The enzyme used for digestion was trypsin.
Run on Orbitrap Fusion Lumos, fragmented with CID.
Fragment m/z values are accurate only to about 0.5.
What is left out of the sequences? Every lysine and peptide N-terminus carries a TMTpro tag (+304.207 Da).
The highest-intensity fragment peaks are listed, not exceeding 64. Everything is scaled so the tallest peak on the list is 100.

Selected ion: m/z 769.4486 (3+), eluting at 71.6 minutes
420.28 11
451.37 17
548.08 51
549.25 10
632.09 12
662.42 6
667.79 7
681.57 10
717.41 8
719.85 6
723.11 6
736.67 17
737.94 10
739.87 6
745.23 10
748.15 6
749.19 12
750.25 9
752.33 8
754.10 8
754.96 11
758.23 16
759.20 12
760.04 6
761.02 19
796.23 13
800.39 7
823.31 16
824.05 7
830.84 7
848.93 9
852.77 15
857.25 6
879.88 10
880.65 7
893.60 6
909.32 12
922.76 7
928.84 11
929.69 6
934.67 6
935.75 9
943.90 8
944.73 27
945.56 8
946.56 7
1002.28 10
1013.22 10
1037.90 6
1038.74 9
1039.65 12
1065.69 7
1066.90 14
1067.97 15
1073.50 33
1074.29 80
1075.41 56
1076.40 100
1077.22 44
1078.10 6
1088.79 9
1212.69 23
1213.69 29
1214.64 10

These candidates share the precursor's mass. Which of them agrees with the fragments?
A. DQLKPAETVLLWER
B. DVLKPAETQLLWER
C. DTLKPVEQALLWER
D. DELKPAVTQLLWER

Which one? D, DELKPAVTQLLWER. For the b and y ions, the match counts are 11 for A, 11 for B, 10 for C and 16 for D.

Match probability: 99%
Peak labels: b1 (420.28), b4++ (548.08), b6++ (632.09), b3 (662.42), b7++ (681.57), b8-H2O++ (723.11), b9++ (796.23), y11++ (823.31), b10++ (852.77), y12++ (879.88), b11++ (909.32), b12++ (1002.28), b13++ (1066.90), y10 (1212.69)